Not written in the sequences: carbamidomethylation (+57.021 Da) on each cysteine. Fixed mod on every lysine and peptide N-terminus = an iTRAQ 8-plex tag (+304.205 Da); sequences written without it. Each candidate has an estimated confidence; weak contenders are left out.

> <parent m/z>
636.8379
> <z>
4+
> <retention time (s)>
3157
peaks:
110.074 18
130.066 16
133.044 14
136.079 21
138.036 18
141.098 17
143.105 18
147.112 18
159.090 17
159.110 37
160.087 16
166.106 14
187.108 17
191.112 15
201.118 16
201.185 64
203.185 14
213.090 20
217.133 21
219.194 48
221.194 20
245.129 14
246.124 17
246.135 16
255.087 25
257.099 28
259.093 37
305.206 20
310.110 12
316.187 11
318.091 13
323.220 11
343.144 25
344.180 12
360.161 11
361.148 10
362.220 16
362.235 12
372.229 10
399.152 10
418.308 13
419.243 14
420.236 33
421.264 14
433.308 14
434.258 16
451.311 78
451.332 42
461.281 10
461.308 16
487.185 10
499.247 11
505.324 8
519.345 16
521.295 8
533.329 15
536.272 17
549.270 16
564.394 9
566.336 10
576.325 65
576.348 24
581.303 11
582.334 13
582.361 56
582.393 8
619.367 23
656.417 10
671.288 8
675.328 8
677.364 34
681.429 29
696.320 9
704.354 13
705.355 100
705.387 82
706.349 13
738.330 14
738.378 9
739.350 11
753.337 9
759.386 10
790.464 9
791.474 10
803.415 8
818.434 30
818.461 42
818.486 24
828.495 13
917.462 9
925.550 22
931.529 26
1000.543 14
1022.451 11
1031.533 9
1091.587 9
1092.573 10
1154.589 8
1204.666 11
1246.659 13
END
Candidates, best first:
1. GVDEIICISVNDPFVMK - high
Modified residues: only the fixed ones
Elemental formula: C99[13C]14H186N26[15N]2O33S2
Theoretical neutral mass: 2543.3589 Da
Mass error: -14.3 ppm
Backbone bonds with an ion: 12 of 16
Order not shown by the fragments: E4-I5, S9-D12
Fragment annotation:
133.04	Imm-C(cam)
362.24	b1
433.31	a2
451.31	y1
461.31	b2
576.33	b3
582.36	y2
681.43	y3
790.46	a5
818.46	b5
828.50	y4
925.55	y5
931.53	b6
1091.59	b7
1204.67	b8

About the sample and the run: Sample source (organism): Arachis hypogaea. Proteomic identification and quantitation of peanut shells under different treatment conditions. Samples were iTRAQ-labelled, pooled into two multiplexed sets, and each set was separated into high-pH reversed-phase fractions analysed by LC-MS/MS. Recorded for this sample: run type: fraction series; material: shell; extract: high-pH reversed-phase peptide fraction; itraq channels: mixed treatment conditions. Proteolytic enzyme: trypsin. What were the spectra measured on? TripleTOF 5600.